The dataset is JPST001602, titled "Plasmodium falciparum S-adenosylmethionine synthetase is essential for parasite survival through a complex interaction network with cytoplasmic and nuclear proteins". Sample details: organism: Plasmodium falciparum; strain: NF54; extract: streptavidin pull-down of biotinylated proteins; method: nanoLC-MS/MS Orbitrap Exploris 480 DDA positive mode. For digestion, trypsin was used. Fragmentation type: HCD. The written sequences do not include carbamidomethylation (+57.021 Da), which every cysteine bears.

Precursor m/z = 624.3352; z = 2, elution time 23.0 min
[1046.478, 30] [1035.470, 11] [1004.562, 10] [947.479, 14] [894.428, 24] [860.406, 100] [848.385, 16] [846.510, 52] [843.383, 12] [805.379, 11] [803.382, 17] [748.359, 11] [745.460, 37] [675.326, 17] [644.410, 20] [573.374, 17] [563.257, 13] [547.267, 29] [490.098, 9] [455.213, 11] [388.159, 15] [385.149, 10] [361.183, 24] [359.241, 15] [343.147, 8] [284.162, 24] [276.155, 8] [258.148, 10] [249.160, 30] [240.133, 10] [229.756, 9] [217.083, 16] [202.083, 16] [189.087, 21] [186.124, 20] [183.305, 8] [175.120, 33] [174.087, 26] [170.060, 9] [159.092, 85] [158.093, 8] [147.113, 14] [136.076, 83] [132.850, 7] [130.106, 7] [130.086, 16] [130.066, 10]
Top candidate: AGDGTTTATILAR
Match confidence: almost certain, 99%
Runners-up: none in contention
Modifications: none
Theoretical neutral mass: 1246.6517 Da
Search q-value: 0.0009
Neutral mass: 1246.656 Da
Identified fragments: 175.12 y1, 359.24 y3, 573.37 y5, 644.41 y6, 745.46 y7, 846.51 y8, 158.09 y1-NH3
Likely also present: NSWGQQWGER, 2+, precursor 624.28. Ions: 202.08 b2, 361.18 y3, 547.27 y4, 675.33 y5, 803.38 y6, 860.41 y7, 1046.48 y8